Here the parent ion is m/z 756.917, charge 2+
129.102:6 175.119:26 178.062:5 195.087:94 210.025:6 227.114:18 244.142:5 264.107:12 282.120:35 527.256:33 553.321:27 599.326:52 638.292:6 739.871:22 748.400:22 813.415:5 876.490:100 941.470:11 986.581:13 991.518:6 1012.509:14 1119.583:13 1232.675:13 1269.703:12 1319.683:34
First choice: SRPADKWLGEVVR
Conf.: 90%
PTMs: none
Elemental formula: C67H109N21O19
Calculated mass: 1511.8209 Da
Intensity explained: 22%
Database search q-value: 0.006
Source protein: Transcriptional accessory protein (yhgF, Q88R88)
Position in protein: 351-363
Species: Pseudomonas putida
Neutral mass: 1511.819 Da
Labelled peaks: 175.119 y(1); 227.114 b(2)-NH3; 244.142 b(2); 527.256 b(5); 748.400 parent-NH3 2+; 986.581 y(8); 1269.703 y(11)

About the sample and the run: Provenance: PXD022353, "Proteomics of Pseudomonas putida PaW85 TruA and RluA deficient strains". The sample was taken from Pseudomonas putida KT2440. The sample: strain: PaW85 (KT2440 isogenic); material: whole cells; genotype: rluA deletion; medium: M9 glucose + casamino acids; time: mid-log phase. Cleaved with trypsin. Acquisition instrument: LTQ Orbitrap XL.